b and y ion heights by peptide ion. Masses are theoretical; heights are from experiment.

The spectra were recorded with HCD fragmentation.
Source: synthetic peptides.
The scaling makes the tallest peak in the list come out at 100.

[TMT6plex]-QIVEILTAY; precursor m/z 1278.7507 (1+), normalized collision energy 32
(358.229 27) [b1]
(471.313 34) [b2]
(570.381 34) [b3]
(699.424 100) [b4]
(812.508 64) [b5]
(925.592 37) [b6]
(1026.640 16) [b7]
(1097.677 3) [b8]

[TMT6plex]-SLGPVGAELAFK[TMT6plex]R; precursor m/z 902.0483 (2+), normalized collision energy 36
(175.119 49) [y1]
(317.202 100) [b1]
(430.286 73) [b2]
(487.308 73) [b3]
(532.377 9) [y2]
(560.837 3) [y8++]
(658.898 20) [y10++]
(679.445 9) [y3]
(683.429 33) [b5]
(687.409 23) [y11++]
(740.450 16) [b6]
(743.951 23) [y12++]
(750.482 12) [y4]
(811.488 27) [b7]
(814.992 25) [b12++]
(863.566 37) [y5]
(940.530 24) [b8]
(992.609 14) [y6]
(1053.614 18) [b9]
(1063.646 14) [y7]
(1120.668 48) [y8]
(1124.651 12) [b10]
(1219.736 12) [y9]
(1271.720 8) [b11]
(1316.789 62) [y10]
(1373.810 86) [y11]
(1486.894 31) [y12]
(1628.978 22) [b12]

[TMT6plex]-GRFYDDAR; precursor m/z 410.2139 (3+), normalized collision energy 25
(175.119 4) [y1]
(222.150 4) [b2++]
(246.156 57) [y2]
(361.183 6) [y3]
(434.729 15) [b5++]
(476.210 7) [y4]
(492.243 100) [b6++]
(527.761 5) [b7++]
(639.273 3) [y5]
(786.342 2) [y6]

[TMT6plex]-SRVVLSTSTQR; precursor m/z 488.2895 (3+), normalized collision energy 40
(175.119 100) [y1]
(237.155 45) [b2++]
(286.690 9) [b3++]
(303.178 6) [y2]
(317.202 3) [b1]
(336.224 16) [b4++]
(392.766 13) [b5++]
(404.225 14) [y3]
(436.282 18) [b6++]
(473.303 13) [b2]
(486.806 28) [b7++]
(491.257 34) [y4]
(530.322 38) [b8++]
(580.845 15) [b9++]
(592.305 34) [y5]
(644.875 19) [b10++]
(679.337 79) [y6]
(792.421 38) [y7]
(891.489 14) [y8]
(990.558 10) [y9]

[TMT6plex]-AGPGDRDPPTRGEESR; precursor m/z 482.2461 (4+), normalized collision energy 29
(175.119 1) [y1]
(262.151 8) [y2]
(358.229 2) [b2]
(391.194 1) [y3]
(392.219 2) [b6++]
(433.885 6) [y11+++]
(449.733 95) [b7++]
(450.576 2) [b11+++]
(466.233 3) [y8++]
(498.259 3) [b8++]
(512.303 1) [b4]
(512.597 2) [b13+++]
(514.760 100) [y9++]
(555.611 16) [b14+++]
(577.258 4) [y5]
(584.622 3) [b15+++]
(627.330 4) [b5]

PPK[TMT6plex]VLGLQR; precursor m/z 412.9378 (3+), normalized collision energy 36
(175.119 51) [y1]
(195.113 6) [b2]
(276.689 18) [b3++]
(303.178 5) [y2]
(326.223 10) [b4++]
(411.276 1) [b6++]
(416.262 5) [y3]
(473.283 53) [y4]
(521.850 25) [y7++]
(570.377 100) [y8++]
(586.367 35) [y5]
(685.436 15) [y6]

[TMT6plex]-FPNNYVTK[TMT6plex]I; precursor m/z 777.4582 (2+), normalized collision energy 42
(377.239 100) [b1]
(474.291 4) [b2]
(489.360 32) [y2]
(588.334 7) [b3]
(589.343 3) [y8++]
(590.407 57) [y3]
(689.476 25) [y4]
(702.377 20) [b4]
(711.911 2) [b8++]
(852.539 12) [y5]
(865.441 15) [b5]
(964.509 8) [b6]
(966.582 8) [y6]
(1065.557 7) [b7]
(1080.625 5) [y7]
(1177.678 24) [y8]

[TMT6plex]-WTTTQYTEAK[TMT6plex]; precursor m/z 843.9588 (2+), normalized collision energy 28
(376.276 62) [y1]
(416.250 100) [b1]
(447.313 89) [y2]
(517.297 50) [b2]
(576.355 20) [y3]
(618.345 35) [b3]
(677.403 50) [y4]
(719.393 37) [b4]
(840.466 66) [y5]
(847.451 58) [b5]
(968.525 33) [y6]
(1010.514 28) [b6]
(1069.573 37) [y7]
(1111.562 16) [b7]
(1170.620 37) [y8]
(1240.605 39) [b8]
(1271.668 74) [y9]
(1311.642 23) [b9]

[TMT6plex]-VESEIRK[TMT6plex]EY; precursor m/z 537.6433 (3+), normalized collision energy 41
(182.081 12) [y1]
(329.239 25) [b1]
(458.281 50) [b2]
(469.287 77) [y5++]
(472.274 9) [b6++]
(545.313 47) [b3]
(577.324 17) [y7++]
(641.846 17) [y8++]
(668.382 32) [y3]
(674.356 100) [b4]
(787.440 11) [b5]
(943.541 7) [b6]
(1282.684 11) [y8]

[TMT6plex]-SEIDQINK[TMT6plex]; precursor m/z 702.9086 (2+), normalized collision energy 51
(317.202 60) [b1]
(376.276 21) [y1]
(446.245 100) [b2]
(490.319 19) [y2]
(559.329 19) [b3]
(603.403 6) [y3]
(674.356 85) [b4]
(731.461 2) [y4]
(802.414 12) [b5]

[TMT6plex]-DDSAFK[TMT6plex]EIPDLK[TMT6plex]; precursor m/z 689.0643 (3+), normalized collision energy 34
(376.276 14) [y1]
(460.224 43) [b2]
(489.360 71) [y2]
(561.813 14) [b6++]
(626.335 100) [b7++]
(682.877 86) [b8++]
(701.440 100) [y4]
(788.917 29) [b10++]

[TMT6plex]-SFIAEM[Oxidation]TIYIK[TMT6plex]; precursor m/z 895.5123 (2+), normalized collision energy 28
(317.202 30) [b1]
(376.276 100) [y1]
(464.271 46) [b2]
(489.360 40) [y2]
(577.355 65) [b3]
(648.392 37) [b4]
(652.423 60) [y3]
(765.507 23) [y4]
(777.434 38) [b5]
(866.555 22) [y5]
(924.470 11) [b6]
(1013.590 8) [y6]
(1025.517 10) [b7]
(1138.602 12) [b8]
(1142.633 8) [y7]
(1213.670 16) [y8]
(1301.665 8) [b9]
(1326.754 5) [y9]
(1414.749 8) [b10]
(1473.823 3) [y10]